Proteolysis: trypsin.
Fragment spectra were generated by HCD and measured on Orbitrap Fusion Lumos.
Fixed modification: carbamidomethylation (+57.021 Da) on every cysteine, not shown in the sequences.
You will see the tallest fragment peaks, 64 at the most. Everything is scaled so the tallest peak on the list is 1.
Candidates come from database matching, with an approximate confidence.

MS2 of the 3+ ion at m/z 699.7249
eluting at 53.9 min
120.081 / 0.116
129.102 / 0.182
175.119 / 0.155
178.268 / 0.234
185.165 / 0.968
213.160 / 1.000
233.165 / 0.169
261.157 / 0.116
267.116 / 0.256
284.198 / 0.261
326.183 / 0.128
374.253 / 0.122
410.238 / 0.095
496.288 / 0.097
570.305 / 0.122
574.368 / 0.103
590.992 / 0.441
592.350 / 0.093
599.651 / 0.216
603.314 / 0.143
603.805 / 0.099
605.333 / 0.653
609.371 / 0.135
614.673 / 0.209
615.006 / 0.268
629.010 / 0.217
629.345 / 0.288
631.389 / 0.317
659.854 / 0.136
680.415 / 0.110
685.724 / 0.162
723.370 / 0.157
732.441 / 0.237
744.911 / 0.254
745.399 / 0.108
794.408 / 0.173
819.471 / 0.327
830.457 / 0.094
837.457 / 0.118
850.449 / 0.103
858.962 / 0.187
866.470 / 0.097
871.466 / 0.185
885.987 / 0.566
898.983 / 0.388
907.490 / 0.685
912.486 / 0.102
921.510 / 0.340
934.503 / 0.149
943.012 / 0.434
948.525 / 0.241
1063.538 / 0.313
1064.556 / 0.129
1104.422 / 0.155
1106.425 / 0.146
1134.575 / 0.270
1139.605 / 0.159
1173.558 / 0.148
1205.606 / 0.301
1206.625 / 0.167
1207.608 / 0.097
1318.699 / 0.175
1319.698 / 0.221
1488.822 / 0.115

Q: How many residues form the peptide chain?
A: It has 21 residues.

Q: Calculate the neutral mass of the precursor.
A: In daltons, 2096.153, from (m/z − 1.00728) × 3.

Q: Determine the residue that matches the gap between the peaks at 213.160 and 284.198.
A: The gap amounts to 71.038; the matching residue is alanine (A) at residue mass 71.037.

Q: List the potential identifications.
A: IVAPGK[Carbamyl]GILAADESTGSIAKR
Certainty: 0.90

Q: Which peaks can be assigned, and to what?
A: 175.119 = y1+, 185.165 = a2+, 213.160 = b2+, 284.198 = b3+, 326.183 = int(PGK[Carbamyl]), 374.253 = y3+, 410.238 = y8++, 496.288 = int(PGK[Carbamyl]GI), 574.368 = y5+, 592.350 = b6-NH3+, 603.314 = y12++, 605.333 = y18+++, 609.371 = b6+, 629.010 = y19+++, 629.345 = y19+++ iso1, 631.389 = y6+, 659.854 = y13++, 732.441 = y7+, 744.911 = y15++, 819.471 = y8+, 830.457 = y16++, 850.449 = y17-NH3++, 858.962 = y17++, 898.983 = y18-NH3++, 907.490 = y18++, 934.503 = y19-NH3++, 943.012 = y19++, 948.525 = y9+, 1063.538 = y10+, 1134.575 = y11+, 1205.606 = y12+, 1318.699 = y13+, 1319.698 = y13+ iso1, 1488.822 = y15+